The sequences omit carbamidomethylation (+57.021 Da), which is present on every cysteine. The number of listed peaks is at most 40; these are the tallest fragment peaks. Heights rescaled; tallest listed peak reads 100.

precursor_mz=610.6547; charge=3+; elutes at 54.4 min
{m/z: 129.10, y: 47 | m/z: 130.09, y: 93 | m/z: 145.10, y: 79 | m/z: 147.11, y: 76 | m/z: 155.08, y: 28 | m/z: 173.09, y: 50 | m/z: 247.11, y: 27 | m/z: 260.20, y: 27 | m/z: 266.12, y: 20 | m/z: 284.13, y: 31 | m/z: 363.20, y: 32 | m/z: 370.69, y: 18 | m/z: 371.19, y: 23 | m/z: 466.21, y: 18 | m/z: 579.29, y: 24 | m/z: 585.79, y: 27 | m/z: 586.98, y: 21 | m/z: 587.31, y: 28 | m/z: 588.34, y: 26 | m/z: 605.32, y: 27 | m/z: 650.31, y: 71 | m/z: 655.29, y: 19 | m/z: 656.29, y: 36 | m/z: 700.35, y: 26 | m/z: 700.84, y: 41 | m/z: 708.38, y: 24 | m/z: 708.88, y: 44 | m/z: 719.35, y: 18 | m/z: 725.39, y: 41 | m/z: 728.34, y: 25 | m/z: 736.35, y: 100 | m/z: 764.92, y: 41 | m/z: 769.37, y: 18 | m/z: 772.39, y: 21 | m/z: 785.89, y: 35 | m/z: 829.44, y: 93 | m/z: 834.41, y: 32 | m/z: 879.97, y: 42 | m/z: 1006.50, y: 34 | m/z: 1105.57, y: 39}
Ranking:
1. ATELFRSSNVHNDVLK	near certain, 99%
Calculated mass: 1828.9432 Da; Error: -0.5 ppm; Matched intensity: 66%; Bond coverage: 10 of 15; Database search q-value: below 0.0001; Taxon: Trichoplusia ni
Assignments: 147.11: y1, 260.20: y2, 588.34: y5, 725.39: y6, 363.20: y6++, 708.38: y12++, 764.92: y13++, 829.44: y14++, 879.97: y15++, 586.98: y15+++, 173.09: b2, 1006.50: b9, 1105.57: b10, 736.35: b13++, 785.89: b14++, 129.10: y1-H2O, 130.09: y1-NH3, 155.08: b2-H2O, 284.13: b3-H2O, 145.10: a2, 466.21: internal VHND, 587.31: y15+++ iso1

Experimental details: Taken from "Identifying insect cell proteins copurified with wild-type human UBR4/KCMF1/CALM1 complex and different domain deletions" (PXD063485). This one is from Trichoplusia ni. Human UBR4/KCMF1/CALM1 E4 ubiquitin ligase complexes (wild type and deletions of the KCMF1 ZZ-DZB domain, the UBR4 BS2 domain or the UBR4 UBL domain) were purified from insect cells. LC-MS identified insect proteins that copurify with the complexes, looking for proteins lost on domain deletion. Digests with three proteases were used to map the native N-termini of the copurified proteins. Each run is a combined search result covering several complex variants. Recorded for this sample: strain: High Five cells; material: purified recombinant human UBR4/KCMF1/CALM1 complex with copurified insect proteins; extract: HisTrap affinity and size-exclusion purification. Proteolytic enzyme: trypsin. Acquired on Orbitrap Exploris 480 with HCD.